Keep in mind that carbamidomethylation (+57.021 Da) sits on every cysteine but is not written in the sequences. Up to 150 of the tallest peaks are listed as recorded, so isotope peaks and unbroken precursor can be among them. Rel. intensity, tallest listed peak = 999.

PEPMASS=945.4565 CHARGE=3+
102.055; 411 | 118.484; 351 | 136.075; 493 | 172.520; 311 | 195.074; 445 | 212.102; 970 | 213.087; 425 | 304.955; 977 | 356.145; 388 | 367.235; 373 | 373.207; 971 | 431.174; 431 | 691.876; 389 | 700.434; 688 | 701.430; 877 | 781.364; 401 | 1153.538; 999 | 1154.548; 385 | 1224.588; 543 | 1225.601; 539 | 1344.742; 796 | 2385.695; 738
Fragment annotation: 373.207 y3 | 1224.588 y11 | 212.102 b2 | 195.074 b2-NH3 | 102.055 imm(E) | 136.075 imm(Y) | 1225.601 y11 13C
Suggested sequence: NPDYSDTLYVTELVAPHTVNTMPEK
How sure: 0.60
Alternative assignments: n/a
Observed mass: 2833.348 Da

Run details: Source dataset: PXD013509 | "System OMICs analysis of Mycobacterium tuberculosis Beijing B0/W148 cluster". Species: Mycobacterium tuberculosis. Experimental condition: material: cells; medium: Middlebrook 7H9 with OADC; extract: whole-cell lysate, in-gel trypsin digest. The peptides come from proteins digested with trypsin. Mass spectrometer: Q Exactive.